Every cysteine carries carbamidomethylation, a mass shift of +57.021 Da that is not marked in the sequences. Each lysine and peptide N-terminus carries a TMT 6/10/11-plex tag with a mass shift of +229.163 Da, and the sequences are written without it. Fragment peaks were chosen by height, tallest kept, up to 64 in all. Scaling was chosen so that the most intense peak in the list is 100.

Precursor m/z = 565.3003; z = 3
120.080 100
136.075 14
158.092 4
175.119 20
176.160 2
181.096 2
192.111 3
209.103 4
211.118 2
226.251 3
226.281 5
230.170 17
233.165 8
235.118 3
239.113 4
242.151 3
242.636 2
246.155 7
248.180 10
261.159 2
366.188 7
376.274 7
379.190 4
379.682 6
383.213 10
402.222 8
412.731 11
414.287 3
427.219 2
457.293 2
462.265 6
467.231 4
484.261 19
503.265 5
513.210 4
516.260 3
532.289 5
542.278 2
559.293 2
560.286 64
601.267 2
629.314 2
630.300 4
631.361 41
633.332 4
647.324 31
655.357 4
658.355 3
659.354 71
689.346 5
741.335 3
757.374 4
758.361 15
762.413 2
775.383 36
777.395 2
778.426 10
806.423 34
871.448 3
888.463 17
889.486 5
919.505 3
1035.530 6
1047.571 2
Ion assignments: [(120.080, "Imm-F"), (136.075, "Imm-Y"), (158.092, "y1-NH3"), (175.119, "y1"), (192.111, "y3++"), (209.103, "internal-HA"), (211.118, "internal-TH-CO"), (230.170, "whole tag"), (233.165, "internal-FL-CO"), (239.113, "internal-TH"), (242.151, "internal-LQ"), (242.636, "y4++"), (246.155, "y2"), (261.159, "internal-FL"), (366.188, "y3-NH3"), (379.190, "y6-H2O++"), (379.682, "y6-NH3++"), (383.213, "y3"), (467.231, "y4-NH3"), (484.261, "y4"), (503.265, "b3"), (532.289, "a4"), (542.278, "b4-H2O"), (559.293, "precursor-H2O+++"), (560.286, "b4"), (629.314, "y5-H2O"), (630.300, "y5-NH3"), (631.361, "a5"), (647.324, "y5"), (659.354, "b5"), (757.374, "y6-H2O"), (758.361, "y6-NH3"), (775.383, "y6"), (778.426, "a6"), (806.423, "b6"), (871.448, "y7-NH3"), (888.463, "y7"), (919.505, "b7"), (1035.530, "y8"), (1047.571, "b8")]
Sequence: GDTGVFLQYTHAR [0.99]
Elemental formula: C73[13C]4H117N20[15N]O22 | Error: +0.2 ppm | Bond coverage: 10 of 12 | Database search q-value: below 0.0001 | Protein's organism: Homo sapiens | Order not shown by the fragments: G1-T3

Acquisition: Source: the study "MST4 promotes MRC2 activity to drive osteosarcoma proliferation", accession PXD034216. The sample derives from Homo sapiens. enzyme=trypsin. Spectra were recorded on Orbitrap Fusion using HCD fragmentation.